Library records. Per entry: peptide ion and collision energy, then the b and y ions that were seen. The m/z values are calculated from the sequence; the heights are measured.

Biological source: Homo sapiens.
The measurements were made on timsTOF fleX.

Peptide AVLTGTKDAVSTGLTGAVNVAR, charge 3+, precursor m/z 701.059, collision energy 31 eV
909.489 / 100 "y19(2+)"
686.394 / 69 "y7"
957.548 / 45 "y10"
900.526 / 42 "y9"
1043.573 / 42 "b11"
284.197 / 42 "b3"
787.442 / 40 "y8"
966.031 / 28 "y20(2+)"

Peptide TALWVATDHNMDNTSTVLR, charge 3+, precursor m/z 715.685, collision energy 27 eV
752.346 / 100 "y13(2+)"
472.255 / 90 "b4"
575.351 / 85 "y5"
829.367 / 85 "b15(2+)"
930.439 / 83 "y16(2+)"
644.309 / 50 "y11(2+)"
986.981 / 46 "y17(2+)"
642.361 / 41 "b6"
787.865 / 39 "y14(2+)"
837.399 / 11 "y15(2+)"

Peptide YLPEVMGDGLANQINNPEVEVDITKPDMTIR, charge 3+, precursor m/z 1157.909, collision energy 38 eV
709.371 / 100 "y12(2+)"
1388.651 / 96 "b13"
1370.185 / 91 "y25(2+)"
1163.589 / 85 "y20(2+)"
1075.513 / 74 "b10"
602.318 / 71 "b5"
1199.108 / 71 "y21(2+)"
1042.538 / 67 "y18(2+)"
905.407 / 60 "b8"
1370.679 / 60 "b25(2+)"
732.371 / 58 "y6"
758.906 / 49 "y13(2+)"
1284.160 / 48 "y23(2+)"
985.996 / 45 "y17(2+)"
1435.705 / 45 "y26(2+)"
733.359 / 35 "b6"
1146.550 / 15 "b11"

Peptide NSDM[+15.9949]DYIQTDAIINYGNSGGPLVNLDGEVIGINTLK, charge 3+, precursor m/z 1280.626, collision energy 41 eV
645.393 / 100 "y6"
1172.611 / 90 "y23(2+)"
742.920 / 88 "y14(2+)"
475.287 / 77 "y4"
855.319 / 77 "b7"
693.385 / 69 "y13(2+)"
1034.058 / 66 "y21(2+)"
1229.153 / 59 "y24(2+)"
1199.452 / 54 "b10"
905.009 / 53 "y18(2+)"
588.372 / 50 "y5"
948.525 / 48 "y19(2+)"
1005.547 / 48 "y20(2+)"
1115.589 / 42 "y22(2+)"
1084.425 / 31 "b9"
758.477 / 28 "y7"
857.545 / 28 "y8"
1043.609 / 27 "y10"
1383.573 / 27 "b12"
983.378 / 26 "b8"
1493.280 / 26 "y29(2+)"
1385.763 / 24 "y13"
1496.657 / 24 "b13"
1271.721 / 23 "y12"
742.235 / 12 "b6"
1285.695 / 10 "y25(2+)"
1270.489 / 9 "b11"

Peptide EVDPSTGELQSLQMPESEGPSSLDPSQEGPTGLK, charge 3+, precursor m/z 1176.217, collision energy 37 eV
1006.476 / 100 "y20(2+)"
1128.553 / 84 "y11"
1013.526 / 81 "y10"
815.342 / 69 "b8"
1071.997 / 64 "y21(2+)"
1236.084 / 53 "y24(2+)"
686.299 / 51 "b7"
701.383 / 33 "y7"
515.319 / 32 "y5"
1569.776 / 25 "y16"
1515.700 / 12 "b14"

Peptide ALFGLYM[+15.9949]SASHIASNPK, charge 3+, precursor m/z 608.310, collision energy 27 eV
819.901 / 100 "y15(2+)"
661.314 / 94 "y12(2+)"
445.241 / 82 "y4"
746.367 / 82 "y14(2+)"
812.401 / 82 "b7"
717.856 / 75 "y13(2+)"
502.302 / 70 "b5"
579.782 / 70 "y11(2+)"
853.453 / 67 "y8"
665.366 / 43 "b6"
389.218 / 41 "b4"
924.490 / 36 "y9"
1011.522 / 31 "y10"
629.362 / 28 "y6"
766.421 / 26 "y7"
516.278 / 24 "y5"
1158.557 / 11 "y11"

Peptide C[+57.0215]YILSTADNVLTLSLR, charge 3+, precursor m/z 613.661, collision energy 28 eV
375.235 / 100 "y3"
488.319 / 83 "y4"
809.386 / 74 "b7"
589.367 / 66 "y5"
437.185 / 53 "b3"
1038.456 / 51 "b9"
758.441 / 46 "y14(2+)"
702.451 / 43 "y6"
550.269 / 34 "b4"
839.972 / 12 "y15(2+)"